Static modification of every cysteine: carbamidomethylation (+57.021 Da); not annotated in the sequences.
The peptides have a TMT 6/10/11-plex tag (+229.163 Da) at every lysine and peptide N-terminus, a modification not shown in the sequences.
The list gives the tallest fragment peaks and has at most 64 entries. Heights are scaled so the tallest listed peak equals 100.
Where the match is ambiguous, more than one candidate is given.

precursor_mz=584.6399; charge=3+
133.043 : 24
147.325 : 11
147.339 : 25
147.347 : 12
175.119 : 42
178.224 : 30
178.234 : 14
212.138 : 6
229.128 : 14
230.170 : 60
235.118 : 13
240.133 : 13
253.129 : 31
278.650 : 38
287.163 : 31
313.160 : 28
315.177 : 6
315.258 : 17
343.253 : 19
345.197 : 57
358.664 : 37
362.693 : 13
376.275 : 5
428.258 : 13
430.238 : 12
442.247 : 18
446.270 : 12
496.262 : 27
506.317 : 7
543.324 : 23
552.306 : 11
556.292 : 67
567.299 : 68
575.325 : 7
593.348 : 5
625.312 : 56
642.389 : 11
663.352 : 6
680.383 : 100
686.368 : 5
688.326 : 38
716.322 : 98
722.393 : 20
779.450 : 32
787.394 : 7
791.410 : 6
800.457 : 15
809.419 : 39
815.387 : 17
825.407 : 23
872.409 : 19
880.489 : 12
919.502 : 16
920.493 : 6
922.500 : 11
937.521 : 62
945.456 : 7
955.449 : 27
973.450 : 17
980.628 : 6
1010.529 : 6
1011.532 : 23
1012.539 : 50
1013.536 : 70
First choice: DPNCVGTVLASRPH [0.99]
Error: -0.5 ppm
Matched intensity: 51%
Observed mass: 1750.898 Da
Peptide ends: one end was not made by the enzyme
Order taken from the database: S11-R12, P13-H14
Labelled peaks:
| m/z | ion |
|---|---|
| 133.043 | imm. C(cam) |
| 230.170 | tag ion |
| 235.118 | y2-H2O |
| 253.129 | y2 |
| 315.177 | internal ASR |
| 345.197 | b1 |
| 428.258 | internal LASR |
| 442.247 | b2 |
| 496.262 | y4 |
| 556.292 | b3 |
| 567.299 | y5 |
| 663.352 | y6-NH3 |
| 680.383 | y6 |
| 688.326 | a4 |
| 716.322 | b4 |
| 779.450 | y7 |
| 787.394 | a5 |
| 815.387 | b5 |
| 872.409 | b6 |
| 919.502 | y9-H2O |
| 920.493 | y9-NH3 |
| 937.521 | y9 |
| 955.449 | b7-H2O |
| 973.450 | b7 |

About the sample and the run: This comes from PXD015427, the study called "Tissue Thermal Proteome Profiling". Organism(s): Rattus norvegicus. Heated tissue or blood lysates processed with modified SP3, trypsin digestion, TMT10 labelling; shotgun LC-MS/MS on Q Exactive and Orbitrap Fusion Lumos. Proteins were proteolysed with trypsin. Fragmentation was done with HCD.